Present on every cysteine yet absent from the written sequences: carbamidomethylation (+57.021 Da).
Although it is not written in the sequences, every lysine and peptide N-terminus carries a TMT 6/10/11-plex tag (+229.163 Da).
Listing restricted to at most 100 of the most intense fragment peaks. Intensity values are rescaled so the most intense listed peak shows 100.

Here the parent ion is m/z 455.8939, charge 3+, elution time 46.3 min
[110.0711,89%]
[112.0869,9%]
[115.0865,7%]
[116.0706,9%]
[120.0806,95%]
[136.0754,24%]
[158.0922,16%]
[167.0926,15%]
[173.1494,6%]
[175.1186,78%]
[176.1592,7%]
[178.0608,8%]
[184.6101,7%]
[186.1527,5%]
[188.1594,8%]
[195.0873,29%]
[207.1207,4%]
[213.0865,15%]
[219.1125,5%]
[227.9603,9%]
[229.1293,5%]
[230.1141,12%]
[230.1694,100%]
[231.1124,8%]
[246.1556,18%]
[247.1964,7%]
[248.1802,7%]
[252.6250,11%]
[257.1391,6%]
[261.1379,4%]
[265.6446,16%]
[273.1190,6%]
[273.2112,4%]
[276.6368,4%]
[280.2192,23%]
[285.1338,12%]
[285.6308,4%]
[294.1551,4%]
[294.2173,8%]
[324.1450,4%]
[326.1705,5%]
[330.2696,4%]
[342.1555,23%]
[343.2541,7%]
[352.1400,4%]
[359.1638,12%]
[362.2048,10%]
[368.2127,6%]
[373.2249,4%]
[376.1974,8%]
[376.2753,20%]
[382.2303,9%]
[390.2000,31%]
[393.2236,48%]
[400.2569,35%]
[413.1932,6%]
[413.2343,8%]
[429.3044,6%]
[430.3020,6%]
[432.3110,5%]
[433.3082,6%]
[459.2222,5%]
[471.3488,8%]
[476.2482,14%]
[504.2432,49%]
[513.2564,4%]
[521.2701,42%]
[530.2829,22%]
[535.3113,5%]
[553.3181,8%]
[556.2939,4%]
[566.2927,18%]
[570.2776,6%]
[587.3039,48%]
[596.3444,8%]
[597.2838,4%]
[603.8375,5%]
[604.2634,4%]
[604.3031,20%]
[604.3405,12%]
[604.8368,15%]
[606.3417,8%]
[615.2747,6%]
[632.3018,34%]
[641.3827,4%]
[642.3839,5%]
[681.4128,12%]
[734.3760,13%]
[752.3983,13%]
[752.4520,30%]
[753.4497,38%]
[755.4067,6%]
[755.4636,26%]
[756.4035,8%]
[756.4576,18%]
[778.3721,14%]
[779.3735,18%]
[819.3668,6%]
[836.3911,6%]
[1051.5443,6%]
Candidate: CNQFGHFAR, almost certain
Modifications: only the fixed ones
Calculated mass: 1364.6611 Da
Precursor mass error: -0.9 ppm
Share of listed intensity explained: 56%
Backbone bonds with an ion: 8 of 8
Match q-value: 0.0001
From protein: CCHC-type zinc finger nucleic acid binding protein (CNBP, Q8T8R1)
Order taken from the database: none
Assignments:
imm H 110.0711
imm R-NH3 112.0869
imm F 120.0806
y1-NH3 158.0922
internal GH-CO 167.0926
y1 175.1186
internal GH 195.0873
internal FA 219.1125
y2-NH3 229.1293
tag ion 230.1694
y2 246.1556
internal HF-CO 257.1391
y4^2 265.6446
internal HF 285.1338
y5^2 294.1551
internal FGH 342.1555
a1 362.2048
y3-NH3 376.1974
b1 390.2000
y3 393.2236
internal GHFA 413.1932
a2 476.2482
b2 504.2432
y4-NH3 513.2564
y4 530.2829
y5-NH3 570.2776
y5 587.3039
a3 604.3031
b3-NH3 615.2747
b3 632.3018
y6 734.3760
b4 779.3735
b5-NH3 819.3668
b5 836.3911

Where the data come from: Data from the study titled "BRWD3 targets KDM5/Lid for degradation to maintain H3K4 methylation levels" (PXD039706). This one is from Drosophila melanogaster. Sample conditions: material: embryos; time: 18-24 h after egg laying; extract: anti-HA immunoprecipitation; mixed conditions: BRWD3-HA IP and Oregon-R control IP, 3 replicates each. Enzyme used for proteolysis: trypsin. Recorded with HCD fragmentation (instrument: Orbitrap Fusion).